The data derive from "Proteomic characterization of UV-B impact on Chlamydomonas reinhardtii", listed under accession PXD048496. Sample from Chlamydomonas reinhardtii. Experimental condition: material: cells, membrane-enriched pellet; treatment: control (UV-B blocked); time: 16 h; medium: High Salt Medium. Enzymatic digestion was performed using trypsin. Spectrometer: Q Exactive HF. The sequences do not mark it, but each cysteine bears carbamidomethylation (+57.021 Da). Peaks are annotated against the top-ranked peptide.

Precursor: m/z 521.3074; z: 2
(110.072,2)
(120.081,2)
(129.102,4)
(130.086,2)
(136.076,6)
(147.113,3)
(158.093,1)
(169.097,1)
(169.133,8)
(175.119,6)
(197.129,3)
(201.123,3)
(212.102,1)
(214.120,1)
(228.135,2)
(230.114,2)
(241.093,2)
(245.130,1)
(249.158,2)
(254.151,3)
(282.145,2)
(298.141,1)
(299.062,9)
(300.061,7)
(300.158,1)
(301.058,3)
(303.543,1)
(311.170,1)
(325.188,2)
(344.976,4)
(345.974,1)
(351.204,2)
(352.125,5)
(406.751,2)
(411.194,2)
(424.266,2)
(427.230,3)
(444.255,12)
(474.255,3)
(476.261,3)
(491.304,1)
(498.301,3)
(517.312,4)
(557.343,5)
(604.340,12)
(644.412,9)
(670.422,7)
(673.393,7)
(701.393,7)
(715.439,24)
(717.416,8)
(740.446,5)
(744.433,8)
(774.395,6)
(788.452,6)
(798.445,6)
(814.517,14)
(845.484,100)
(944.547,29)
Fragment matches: y1 (175.119), y5 (517.312), y6 (604.340), y7 (717.416), y8 (788.452), y9 (845.484), y10 (944.547), b2 (197.129), b3 (254.151), b4 (325.188), y1-NH3 (158.093), a2 (169.133), int LS (201.123), int VGA (228.135)
Peptide: PVGALSSALAR (very high, 99%)
Mods: none
Monoisotopic mass: 1040.5978 Da
Precursor mass error: +2.3 ppm
From protein: 1-deoxy-D-xylulose-5-phosphate synthase (dxs, O81954)
Protein's organism: Chlamydomonas reinhardtii
Measured neutral mass: 1040.600 Da
Cleavage: one end was not made by the enzyme
Stretches of unproven order: S7-A10